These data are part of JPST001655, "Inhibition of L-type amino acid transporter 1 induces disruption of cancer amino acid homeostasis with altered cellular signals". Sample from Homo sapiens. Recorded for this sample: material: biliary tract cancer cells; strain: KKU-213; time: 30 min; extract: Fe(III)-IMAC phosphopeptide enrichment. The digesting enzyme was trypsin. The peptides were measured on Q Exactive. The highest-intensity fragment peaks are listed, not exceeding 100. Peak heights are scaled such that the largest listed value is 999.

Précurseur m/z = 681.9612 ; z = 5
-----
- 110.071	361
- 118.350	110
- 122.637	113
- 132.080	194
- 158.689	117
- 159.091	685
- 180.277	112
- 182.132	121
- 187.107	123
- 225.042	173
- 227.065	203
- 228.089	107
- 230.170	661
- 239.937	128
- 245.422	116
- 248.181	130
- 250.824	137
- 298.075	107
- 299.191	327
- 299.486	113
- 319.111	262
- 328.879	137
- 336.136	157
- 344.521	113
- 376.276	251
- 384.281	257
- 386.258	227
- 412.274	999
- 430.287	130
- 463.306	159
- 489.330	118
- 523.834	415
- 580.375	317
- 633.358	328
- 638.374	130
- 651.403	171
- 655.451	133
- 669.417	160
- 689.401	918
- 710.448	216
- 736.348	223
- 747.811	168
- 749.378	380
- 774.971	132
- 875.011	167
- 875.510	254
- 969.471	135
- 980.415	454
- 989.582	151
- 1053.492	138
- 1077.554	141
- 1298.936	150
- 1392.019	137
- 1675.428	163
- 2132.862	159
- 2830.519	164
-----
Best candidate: [+229.1629]-S[+79.9663]LPEEDVAEIQHAEEFLIK[+229.1629]PESK[+229.1629] [99%]
Explained intensity: 44%
Bonds covered: 10 of 22
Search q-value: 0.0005
Source protein: H/ACA ribonucleoprotein complex subunit DKC1 (DKC1, O60832)
Observed mass: 3404.770 Da
Identified fragments: 110.071 (H immonium), 230.170 (intact tag), 376.276 (y1+), 412.274 (b2-H3PO4+), 463.306 (y2+), 523.834 (y5++), 580.375 (y6++), 638.374 (b4-H3PO4+), 689.401 (y4+), 710.448 (y8++), 736.348 (b4+), 774.971 (y9++), 875.011 (y11++), 875.510 (y11++ isotope), 980.415 (b6+)